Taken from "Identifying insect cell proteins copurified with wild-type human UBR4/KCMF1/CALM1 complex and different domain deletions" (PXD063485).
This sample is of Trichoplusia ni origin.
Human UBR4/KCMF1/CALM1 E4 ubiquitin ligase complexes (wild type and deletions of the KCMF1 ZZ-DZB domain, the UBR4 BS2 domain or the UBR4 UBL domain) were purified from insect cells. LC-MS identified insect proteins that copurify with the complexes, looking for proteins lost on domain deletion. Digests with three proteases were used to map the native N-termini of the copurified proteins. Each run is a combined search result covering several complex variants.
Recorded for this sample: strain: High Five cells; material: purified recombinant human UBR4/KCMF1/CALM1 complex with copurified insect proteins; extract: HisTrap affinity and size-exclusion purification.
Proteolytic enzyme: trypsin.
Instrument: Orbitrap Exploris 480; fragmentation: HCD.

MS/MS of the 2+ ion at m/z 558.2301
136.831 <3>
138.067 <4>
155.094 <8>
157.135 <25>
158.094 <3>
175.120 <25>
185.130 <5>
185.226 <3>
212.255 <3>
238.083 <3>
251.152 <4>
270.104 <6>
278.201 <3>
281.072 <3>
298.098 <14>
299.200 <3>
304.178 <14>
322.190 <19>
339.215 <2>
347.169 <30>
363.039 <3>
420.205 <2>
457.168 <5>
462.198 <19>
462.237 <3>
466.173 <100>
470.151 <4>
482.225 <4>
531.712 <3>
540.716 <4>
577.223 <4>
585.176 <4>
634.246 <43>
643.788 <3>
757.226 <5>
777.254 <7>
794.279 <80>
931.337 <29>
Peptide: AIHC[Carbamidomethyl]GDDGDR (prob. 0.99)
PTMs: carbamidomethylation on C4; Elemental formula: C42H66N16O18S; Calculated mass: 1114.4462 Da; Explained intensity: 88%; Bonds covered: 7 of 9; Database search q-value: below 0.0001
Annotated peaks:
175.120,y1 +R
347.169,y3 +GD
462.198,y4 +D
577.223,y5 +D
634.246,y6 +G
794.279,y7 +C[Carbamidomethyl]
931.337,y8 +H
466.173,y8++
185.130,b2 +AI
322.190,b3 +H
482.225,b4 +C[Carbamidomethyl]
158.094,y1-NH3
777.254,y7-NH3
457.168,y8-H2O++
304.178,b3-H2O
157.135,a2
251.152,int. IH
270.104,int. HC[Carbamidomethyl]-CO
298.098,int. HC[Carbamidomethyl]
470.151,int. HC[Carbamidomethyl]GD